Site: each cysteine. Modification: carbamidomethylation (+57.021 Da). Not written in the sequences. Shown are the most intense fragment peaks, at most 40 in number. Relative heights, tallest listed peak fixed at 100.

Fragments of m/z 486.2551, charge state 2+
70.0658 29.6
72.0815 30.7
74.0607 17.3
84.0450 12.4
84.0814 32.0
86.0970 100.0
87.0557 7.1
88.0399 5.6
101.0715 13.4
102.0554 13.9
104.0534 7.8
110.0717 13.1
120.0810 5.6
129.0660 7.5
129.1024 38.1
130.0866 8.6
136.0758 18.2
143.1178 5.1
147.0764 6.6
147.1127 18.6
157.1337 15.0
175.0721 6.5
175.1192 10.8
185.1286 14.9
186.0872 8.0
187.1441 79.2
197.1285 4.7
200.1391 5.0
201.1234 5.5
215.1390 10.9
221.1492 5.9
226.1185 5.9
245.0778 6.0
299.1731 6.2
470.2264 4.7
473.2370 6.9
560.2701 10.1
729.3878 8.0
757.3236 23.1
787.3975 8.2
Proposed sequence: SSSTYIVSK
Estimated confidence: 30%
Not ruled out: other (prob. 70%)
Observed mass: 970.496 Da
Identified fragments: {"V immonium": 72.0815, "T immonium": 74.0607, "K-NH3 immonium": 84.0814, "L/I immonium": 86.0970, "y1-H2O": 129.1024, "y1-NH3": 130.0866, "Y immonium": 136.0758, "a2": 147.0764, "y1": 147.1127, "b2": 175.0721, "y4-NH3++": 215.1390}

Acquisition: organism=Giardia lamblia ATCC 50803. Sample conditions: material: trophozoite cells; medium: TYI-S-33; strain: WB-C6; genotype: parental, metronidazole sensitive. Digest: trypsin. How were the spectra acquired? On Q Exactive Plus, using HCD.